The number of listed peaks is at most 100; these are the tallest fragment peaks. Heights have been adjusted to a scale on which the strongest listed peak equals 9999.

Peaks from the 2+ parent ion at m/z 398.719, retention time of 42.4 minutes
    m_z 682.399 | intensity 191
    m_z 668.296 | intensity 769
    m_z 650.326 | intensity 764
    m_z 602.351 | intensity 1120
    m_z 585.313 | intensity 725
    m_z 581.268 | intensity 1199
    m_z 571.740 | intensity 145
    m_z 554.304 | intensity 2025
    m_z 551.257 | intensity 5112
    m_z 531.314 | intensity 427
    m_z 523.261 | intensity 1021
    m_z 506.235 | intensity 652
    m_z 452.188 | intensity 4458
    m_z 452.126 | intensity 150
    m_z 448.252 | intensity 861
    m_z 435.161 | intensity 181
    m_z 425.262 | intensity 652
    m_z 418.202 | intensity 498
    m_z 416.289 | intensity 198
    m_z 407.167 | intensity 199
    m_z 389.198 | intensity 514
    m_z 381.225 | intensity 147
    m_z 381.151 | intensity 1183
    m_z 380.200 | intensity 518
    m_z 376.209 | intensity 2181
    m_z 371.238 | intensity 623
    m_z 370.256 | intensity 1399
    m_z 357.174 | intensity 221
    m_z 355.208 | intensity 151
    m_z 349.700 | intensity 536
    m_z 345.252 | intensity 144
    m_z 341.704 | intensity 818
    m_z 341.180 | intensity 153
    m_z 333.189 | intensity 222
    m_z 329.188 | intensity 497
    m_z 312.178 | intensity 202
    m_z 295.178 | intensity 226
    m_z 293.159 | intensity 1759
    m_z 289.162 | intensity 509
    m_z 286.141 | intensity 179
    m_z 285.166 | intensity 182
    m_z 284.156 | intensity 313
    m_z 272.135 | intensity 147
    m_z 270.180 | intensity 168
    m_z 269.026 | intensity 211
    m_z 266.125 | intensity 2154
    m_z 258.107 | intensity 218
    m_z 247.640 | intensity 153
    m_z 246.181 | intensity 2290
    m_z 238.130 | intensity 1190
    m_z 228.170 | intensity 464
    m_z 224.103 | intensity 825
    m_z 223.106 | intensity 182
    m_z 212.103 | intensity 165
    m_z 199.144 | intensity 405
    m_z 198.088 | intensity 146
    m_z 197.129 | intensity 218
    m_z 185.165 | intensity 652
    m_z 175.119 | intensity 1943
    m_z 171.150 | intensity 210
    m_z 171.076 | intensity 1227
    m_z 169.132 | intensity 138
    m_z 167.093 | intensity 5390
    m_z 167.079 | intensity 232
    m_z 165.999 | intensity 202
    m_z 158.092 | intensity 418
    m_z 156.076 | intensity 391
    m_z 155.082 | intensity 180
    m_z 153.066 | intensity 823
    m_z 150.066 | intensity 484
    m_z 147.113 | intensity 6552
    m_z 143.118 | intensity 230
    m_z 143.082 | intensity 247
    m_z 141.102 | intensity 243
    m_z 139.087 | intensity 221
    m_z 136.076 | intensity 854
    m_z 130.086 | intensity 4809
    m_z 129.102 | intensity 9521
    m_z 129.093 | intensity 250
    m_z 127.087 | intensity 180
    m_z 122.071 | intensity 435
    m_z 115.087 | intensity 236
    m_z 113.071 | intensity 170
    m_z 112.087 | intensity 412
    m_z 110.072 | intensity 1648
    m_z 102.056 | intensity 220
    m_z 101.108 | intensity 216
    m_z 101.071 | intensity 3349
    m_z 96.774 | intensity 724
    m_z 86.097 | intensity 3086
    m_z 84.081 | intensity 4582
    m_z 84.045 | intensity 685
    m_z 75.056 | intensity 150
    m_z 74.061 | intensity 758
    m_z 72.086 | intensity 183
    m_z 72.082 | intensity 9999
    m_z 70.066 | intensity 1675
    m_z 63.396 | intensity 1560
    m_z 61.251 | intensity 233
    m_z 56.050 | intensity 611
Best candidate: [Carbamidomethyl]-HADAVVK 65%; H[Carbamidomethyl]ADAVVK 25%
The peaks do not settle the modification site.
Peak identities for the first candidate:
72.082: V immonium
84.081: K-NH3 immonium
101.108: K immonium
110.072: H immonium
129.102: y1-H2O
130.086: y1-NH3
147.113: y1
167.093: a1
171.150: internal VV-CO
199.144: internal VV
228.170: y2-H2O
238.130: a2
246.181: y2
258.107: internal ADA
266.125: b2
270.180: internal AVV
286.141: internal DAV
345.252: y3
357.174: internal ADAV
381.151: b3
416.289: y4
452.188: b4
523.261: a5
531.314: y5
551.257: b5
602.351: y6
650.326: b6

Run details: Conditions of this sample: organism: Synechococcus; treatment: cyanophage infection. The proteins had been digested by trypsin. The instrument was Q Exactive, and the fragmentation method was HCD.